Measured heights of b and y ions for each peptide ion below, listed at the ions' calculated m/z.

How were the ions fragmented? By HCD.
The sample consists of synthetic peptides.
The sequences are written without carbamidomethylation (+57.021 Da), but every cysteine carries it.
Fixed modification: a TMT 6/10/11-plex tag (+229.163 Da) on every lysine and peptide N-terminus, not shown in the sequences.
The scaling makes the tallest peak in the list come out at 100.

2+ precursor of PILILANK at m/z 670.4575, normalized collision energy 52
'327.223','13' b1;'376.276','23' y1;'440.307','100' b2;'490.319','13' y2;'553.391','61' b3;'561.356','13' y3;'666.475','17' b4;'674.440','8' y4
'779.559','3' b5;'787.524','2' y5

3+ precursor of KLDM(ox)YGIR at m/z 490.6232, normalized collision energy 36
'175.119','48' y1;'288.203','2' y2;'294.218','15' b1^2;'345.224','6' y3;'350.760','8' b2^2;'408.273','100' b3^2;'481.791','13' b4^2;'508.288','10' y4
'563.323','4' b5^2;'587.428','2' b1;'591.833','19' b6^2;'648.375','4' b7^2;'655.323','6' y5;'815.539','1' b3;'883.434','1' y7

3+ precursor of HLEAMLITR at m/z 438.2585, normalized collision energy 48
'175.119','34' y1;'184.118','13' b1^2;'240.660','3' b2^2;'276.167','13' y2;'305.182','7' b3^2;'340.700','2' b4^2;'367.229','100' b1;'389.251','13' y3
'480.313','14' b2;'502.335','9' y4;'609.356','11' b3;'633.375','2' y5;'680.393','3' b4;'704.412','2' y6

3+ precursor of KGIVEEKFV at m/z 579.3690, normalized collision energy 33
'118.086','1' y1;'265.155','7' y2;'294.218','19' b1^2;'322.728','21' b2^2;'379.270','100' b3^2;'428.805','52' b4^2;'493.326','52' b5^2;'557.847','38' b6^2
'587.428','5' b1;'622.413','24' y3;'736.476','4' b7^2;'751.455','16' y4;'757.534','4' b3;'856.602','5' b4;'880.498','25' y5;'979.566','22' y6
'985.645','2' b5;'1114.687','3' b6;'1149.672','7' y8

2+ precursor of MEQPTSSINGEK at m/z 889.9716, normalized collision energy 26
'376.276','25' y1;'490.253','50' b2;'618.312','100' b3;'1161.631','75' y9

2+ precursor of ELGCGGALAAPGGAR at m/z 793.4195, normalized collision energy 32
'175.119','35' y1;'246.156','2' y2;'300.167','7' y7^2;'303.178','4' y3;'359.213','100' b1;'457.252','54' y5;'472.297','46' b2;'528.289','23' y6
'529.318','22' b3;'599.326','20' y7;'689.349','17' b4;'712.410','13' y8;'746.370','9' b5;'783.447','7' y9;'803.392','14' b6;'840.469','11' y10
'874.429','38' b7;'897.490','26' y11;'987.513','26' b8;'1057.521','15' y12;'1058.550','44' b9;'1114.542','47' y13;'1129.587','49' b10;'1227.626','42' y14
'1283.661','1' b12;'1340.683','2' b13;'1411.720','7' b14

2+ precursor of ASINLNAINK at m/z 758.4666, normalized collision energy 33
'301.207','33' b1;'376.276','100' y1;'388.239','43' b2;'490.319','50' y2;'501.323','33' b3;'603.403','24' y3;'615.366','37' b4;'674.440','28' y4
'728.450','35' b5;'788.483','31' y5;'842.493','17' b6;'901.567','15' y6;'913.530','23' b7;'1015.610','26' y7;'1026.615','23' b8;'1128.694','9' y8
'1140.657','12' b9;'1215.726','12' y9

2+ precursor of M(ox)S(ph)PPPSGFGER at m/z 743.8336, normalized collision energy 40
'175.119','33' y1;'304.162','2' y2;'361.183','8' y3;'377.206','8' b1;'423.709','3' y8^2;'472.235','2' y9^2;'508.251','4' y4;'565.273','7' y5
'652.305','2' y6;'749.358','12' y7;'846.410','19' y8;'943.463','100' y9

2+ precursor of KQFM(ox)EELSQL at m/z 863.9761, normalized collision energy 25
'260.160','12' y2;'347.193','8' y3;'460.277','4' y4;'569.820','7' b5^2;'587.428','6' b1;'589.319','1' y5;'634.341','39' b6^2;'690.883','74' b7^2
'715.487','4' b2;'718.362','1' y6;'734.400','54' b8^2;'798.429','100' b9^2;'862.555','3' b3;'1009.591','2' b4;'1138.633','2' b5;'1140.524','1' y9
'1267.676','5' b6;'1380.760','7' b7;'1467.792','6' b8

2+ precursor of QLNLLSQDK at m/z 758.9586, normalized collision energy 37
'358.229','89' b1;'376.276','100' y1;'471.313','38' b2;'491.303','20' y2;'585.356','78' b3;'619.361','19' y3;'698.440','57' b4;'706.393','60' y4
'811.524','39' b5;'819.477','34' y5;'898.556','14' b6;'932.561','16' y6;'1026.615','7' b7;'1046.604','22' y7;'1141.641','25' b8;'1159.688','28' y8